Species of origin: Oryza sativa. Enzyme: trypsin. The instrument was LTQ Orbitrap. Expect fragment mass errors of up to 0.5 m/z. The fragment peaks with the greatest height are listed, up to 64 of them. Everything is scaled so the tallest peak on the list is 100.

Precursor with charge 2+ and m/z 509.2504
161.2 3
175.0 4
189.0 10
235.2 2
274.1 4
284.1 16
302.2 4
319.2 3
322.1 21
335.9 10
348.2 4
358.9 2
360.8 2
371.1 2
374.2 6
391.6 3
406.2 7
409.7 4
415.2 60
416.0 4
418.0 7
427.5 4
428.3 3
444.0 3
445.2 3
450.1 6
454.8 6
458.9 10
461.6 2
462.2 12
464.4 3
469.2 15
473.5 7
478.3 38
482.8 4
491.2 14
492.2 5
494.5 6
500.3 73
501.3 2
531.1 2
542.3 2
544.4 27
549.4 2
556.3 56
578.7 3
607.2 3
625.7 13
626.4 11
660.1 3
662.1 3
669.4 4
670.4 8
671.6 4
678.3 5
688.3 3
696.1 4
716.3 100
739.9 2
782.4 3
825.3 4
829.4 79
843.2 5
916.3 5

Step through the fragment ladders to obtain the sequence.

The precursor m/z of 509.2504 at charge 2+ translates to a neutral mass of 1016.486 Da.

Beginning at water plus a proton (19.018), read the y ions from the C-terminus:
y1 175.0: +156.0 = R
y2 322.1: +147.1 = F
y3 469.2: +147.1 = F
y4 556.3: +87.1 = S
y5 716.3: +160.0 = C(+57.02)
y6 829.4: +113.1 = L/I
Spacing between the final y ion and MH+: 188.1 = possibly G + M, or S + T (order not shown)

b series, N-terminal end first, starting from the mass of a proton (1.007):
b2 189.0: +188.0 = possibly G + M, or S + T (order not shown)
b3 302.2: +113.2 = L/I
b4 462.2: +160.0 = C(+57.02)

So far the sequence reads <188.0>LC[+57.0215]SFFR, with masses in place of the unread parts. Each L may be isoleucine.

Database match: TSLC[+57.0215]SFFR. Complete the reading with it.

TS weighs 188.080, for the gap of 188.0.
Peptide mass: 1016.475 Da (calculated).

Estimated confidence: 99%
Peak annotations: y1 at 175.0 | b2 at 189.0 | a3 at 274.1 | b3-H2O at 284.1 | b3 at 302.2 | y2 at 322.1 | y6^2+ at 415.2 | y7^2+ at 458.9 | b4 at 462.2 | y3 at 469.2 | p-H2O^2+ at 500.3 | b5-H2O at 531.1 | y4 at 556.3 | b6-H2O at 678.3 | y5 at 716.3 | b7-H2O at 825.3 | y6 at 829.4